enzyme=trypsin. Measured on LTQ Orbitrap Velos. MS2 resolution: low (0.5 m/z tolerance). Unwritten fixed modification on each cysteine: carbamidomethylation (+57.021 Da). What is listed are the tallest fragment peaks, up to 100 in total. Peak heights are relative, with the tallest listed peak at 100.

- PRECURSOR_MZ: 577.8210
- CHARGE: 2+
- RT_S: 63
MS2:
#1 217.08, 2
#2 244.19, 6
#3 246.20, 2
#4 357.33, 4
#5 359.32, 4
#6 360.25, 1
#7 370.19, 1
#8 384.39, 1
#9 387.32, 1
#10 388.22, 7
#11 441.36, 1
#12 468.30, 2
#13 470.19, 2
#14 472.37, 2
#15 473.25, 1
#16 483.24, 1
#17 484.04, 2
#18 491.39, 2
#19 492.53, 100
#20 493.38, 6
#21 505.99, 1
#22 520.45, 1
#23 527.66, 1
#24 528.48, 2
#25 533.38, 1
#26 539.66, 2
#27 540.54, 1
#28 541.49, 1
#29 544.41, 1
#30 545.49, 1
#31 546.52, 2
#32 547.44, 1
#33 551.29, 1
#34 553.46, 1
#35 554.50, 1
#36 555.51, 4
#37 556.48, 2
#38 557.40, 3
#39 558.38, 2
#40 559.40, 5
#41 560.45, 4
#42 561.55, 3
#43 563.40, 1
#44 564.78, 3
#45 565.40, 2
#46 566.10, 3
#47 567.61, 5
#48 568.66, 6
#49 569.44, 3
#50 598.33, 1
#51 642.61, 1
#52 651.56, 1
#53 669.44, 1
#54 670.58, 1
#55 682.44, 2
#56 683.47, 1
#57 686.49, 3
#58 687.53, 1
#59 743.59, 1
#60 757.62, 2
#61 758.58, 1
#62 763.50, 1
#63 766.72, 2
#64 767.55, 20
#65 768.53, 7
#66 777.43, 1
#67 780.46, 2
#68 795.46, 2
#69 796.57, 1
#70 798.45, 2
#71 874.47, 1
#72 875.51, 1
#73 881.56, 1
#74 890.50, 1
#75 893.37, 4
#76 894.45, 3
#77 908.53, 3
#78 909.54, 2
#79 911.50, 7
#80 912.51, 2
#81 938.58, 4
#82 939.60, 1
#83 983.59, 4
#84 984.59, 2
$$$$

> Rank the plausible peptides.
DTGNPLSIIPK - very high, 99%

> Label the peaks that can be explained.
y2 +PK 244.19 | y3 +I 357.33 | y5 +SI 557.40 | y7 +PL 767.55 | y9 +GN 938.58 | b4 388.22 | b9 911.50 | a3 246.20 | y7 13C 768.53 | b9 13C 912.51 | y9 13C 939.60

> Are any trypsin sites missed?
Missed cleavages: none.

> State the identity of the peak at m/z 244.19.
m/z 244.19 represents y2, namely the last 2 residues (PK), charge 1+.

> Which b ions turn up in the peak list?
b4 and b9.